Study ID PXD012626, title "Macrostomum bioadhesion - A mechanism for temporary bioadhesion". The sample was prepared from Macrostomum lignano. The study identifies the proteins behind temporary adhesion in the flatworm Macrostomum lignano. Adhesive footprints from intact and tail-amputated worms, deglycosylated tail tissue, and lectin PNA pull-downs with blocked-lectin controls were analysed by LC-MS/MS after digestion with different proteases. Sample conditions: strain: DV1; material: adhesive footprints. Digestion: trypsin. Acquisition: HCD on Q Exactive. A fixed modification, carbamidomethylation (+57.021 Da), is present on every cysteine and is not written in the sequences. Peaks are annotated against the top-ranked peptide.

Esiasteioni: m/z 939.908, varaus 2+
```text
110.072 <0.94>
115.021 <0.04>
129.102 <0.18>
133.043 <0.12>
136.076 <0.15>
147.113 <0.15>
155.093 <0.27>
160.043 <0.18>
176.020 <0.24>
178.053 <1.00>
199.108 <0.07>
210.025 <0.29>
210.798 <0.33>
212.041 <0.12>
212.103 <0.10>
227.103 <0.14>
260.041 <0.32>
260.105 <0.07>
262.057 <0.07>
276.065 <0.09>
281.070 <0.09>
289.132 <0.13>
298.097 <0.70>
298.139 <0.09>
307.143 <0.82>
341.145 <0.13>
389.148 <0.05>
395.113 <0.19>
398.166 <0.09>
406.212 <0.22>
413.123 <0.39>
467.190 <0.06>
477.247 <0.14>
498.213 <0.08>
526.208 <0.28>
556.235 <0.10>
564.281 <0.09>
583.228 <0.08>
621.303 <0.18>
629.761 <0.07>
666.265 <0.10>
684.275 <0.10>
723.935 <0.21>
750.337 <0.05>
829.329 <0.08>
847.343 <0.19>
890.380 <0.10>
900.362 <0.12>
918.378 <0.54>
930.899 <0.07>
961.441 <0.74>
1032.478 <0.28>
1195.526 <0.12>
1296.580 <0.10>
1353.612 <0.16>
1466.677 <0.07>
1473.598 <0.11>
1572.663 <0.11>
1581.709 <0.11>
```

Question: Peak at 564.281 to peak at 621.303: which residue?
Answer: Peak-to-peak difference 57.022; matches glycine (G), residue mass 57.021.

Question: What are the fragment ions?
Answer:
Imm-H	110.072
y1-H2O	129.102
Imm-C(cam)	133.043
Imm-Y	136.076
y1	147.113
int(PN)	212.103
int(VC)	260.105
int(CD)	276.065
y2-H2O	289.132
b2	298.097
y2	307.143
int(PNE)	341.145
int(CDL)	389.148
b3-H2O	395.113
int(PNEG)	398.166
y3	406.212
b3	413.123
y4	477.247
a4	498.213
b4	526.208
b10-H2O^2+	556.235
y5	564.281
b5	583.228
y6	621.303
b11^2+	629.761
b6-H2O	666.265
b6	684.275
y7	750.337
b7-H2O	829.329
b7	847.343
a8	890.380
b8-H2O	900.362
b8	918.378
p-H2O^2+	930.899
y9	961.441
y10	1032.478
y12	1296.580
y13	1353.612
b14	1473.598
b15	1572.663
y15	1581.709

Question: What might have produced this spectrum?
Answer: HCDLGTYAPNEGSAVCK
Certainty: confident

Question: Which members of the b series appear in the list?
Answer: b2, b3, b4, b5, b6, b7, b8, b11, b14 and b15.

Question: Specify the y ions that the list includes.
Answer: y1, y2, y3, y4, y5, y6, y7, y9, y10, y12, y13 and y15.

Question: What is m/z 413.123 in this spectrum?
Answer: The ion b3 accounts for m/z 413.123: the first 3 residues (HCD), charge 1+.